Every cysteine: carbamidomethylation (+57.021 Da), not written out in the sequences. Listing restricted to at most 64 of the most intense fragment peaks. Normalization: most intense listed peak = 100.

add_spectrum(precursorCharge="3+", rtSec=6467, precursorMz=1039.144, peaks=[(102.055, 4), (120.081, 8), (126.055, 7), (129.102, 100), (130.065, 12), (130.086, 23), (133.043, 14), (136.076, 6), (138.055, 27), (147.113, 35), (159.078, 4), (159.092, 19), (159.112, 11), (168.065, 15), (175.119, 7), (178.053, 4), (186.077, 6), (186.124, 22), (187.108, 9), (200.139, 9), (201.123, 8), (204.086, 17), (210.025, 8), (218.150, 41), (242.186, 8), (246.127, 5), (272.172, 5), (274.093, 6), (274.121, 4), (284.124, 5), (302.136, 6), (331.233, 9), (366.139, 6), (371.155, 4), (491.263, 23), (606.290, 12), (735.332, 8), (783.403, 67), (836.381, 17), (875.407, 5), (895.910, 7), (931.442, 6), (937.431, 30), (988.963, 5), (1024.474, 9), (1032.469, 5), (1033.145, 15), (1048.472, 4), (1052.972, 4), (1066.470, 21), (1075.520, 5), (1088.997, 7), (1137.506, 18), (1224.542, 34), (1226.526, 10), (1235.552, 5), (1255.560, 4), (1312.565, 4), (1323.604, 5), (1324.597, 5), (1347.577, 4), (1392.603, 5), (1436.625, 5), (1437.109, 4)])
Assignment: KCDEWSVNSVGKIECVSAETTEDCIAK
Assignment confidence: good, 90%
Alternatives: n/a
Chemical formula: C128H207N35O49S3
Monoisotopic mass: 3114.3944 Da
Source protein: Serotransferrin (TF, P02787)
Organism: Homo sapiens
Measured neutral mass: 3114.410 Da
Assignments:
147.113,y1
218.150,y2
331.233,y3
491.263,y4
606.290,y5
735.332,y6
836.381,y7
937.431,y8
1066.470,y9
1137.506,y10
1224.542,y11
1323.604,y12
1255.560,b22++
129.102,y1-H2O
130.086,y1-NH3
200.139,y2-H2O
201.123,y2-NH3
284.124,int(AET-H2O)
302.136,int(AET)
102.055,immonium E
133.043,immonium C(cam)
159.092,immonium W
1324.597,y12 M+1

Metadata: Sample species: Homo sapiens. Fragmentation was done with HCD.